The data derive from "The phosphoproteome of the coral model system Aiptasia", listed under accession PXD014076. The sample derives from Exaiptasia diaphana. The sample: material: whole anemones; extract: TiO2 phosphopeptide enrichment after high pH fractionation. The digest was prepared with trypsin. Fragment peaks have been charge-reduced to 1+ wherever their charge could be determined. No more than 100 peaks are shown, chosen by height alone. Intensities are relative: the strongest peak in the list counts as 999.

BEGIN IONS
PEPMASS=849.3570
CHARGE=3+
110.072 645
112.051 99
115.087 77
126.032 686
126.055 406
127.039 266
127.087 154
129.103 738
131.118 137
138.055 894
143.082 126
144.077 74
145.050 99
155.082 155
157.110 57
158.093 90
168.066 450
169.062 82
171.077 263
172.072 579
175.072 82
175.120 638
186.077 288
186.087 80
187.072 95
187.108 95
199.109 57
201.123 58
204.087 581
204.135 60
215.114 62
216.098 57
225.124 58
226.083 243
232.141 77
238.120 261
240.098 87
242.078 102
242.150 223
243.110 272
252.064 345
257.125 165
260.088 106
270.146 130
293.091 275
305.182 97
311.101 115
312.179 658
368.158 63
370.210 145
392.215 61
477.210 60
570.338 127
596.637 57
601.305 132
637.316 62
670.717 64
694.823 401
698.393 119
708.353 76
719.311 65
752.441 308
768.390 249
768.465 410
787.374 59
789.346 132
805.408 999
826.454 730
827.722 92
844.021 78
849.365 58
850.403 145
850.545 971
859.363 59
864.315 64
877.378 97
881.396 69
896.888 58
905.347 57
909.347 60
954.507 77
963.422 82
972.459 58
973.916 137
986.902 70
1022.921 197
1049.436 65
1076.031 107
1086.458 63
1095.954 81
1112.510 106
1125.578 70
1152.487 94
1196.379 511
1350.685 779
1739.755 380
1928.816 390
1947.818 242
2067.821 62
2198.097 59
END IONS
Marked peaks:
1350.685 y15
826.454 y9
175.120 y1
172.072 b2
1196.379 b13
1928.816 y21-H2O
243.110 b3
226.083 b3-NH3
242.150 int(AGL)
1022.921 y22-NH3²⁺
257.125 int(QGA)
973.916 y21²⁺
570.338 y6
698.393 y7
1152.487 y25²⁺
158.093 y1-NH3
954.507 y10
144.077 a2
1125.578 y12
1086.458 y24-H2O²⁺
215.114 a3
157.110 y1-H2O
Candidate sequences: {"NGANGADGEAGEDGPAGNQGAQGPAGLR + a calcium ion in place of two protons (+37.947 Da) (site open)": 0.40}
Observed mass: 2545.049 Da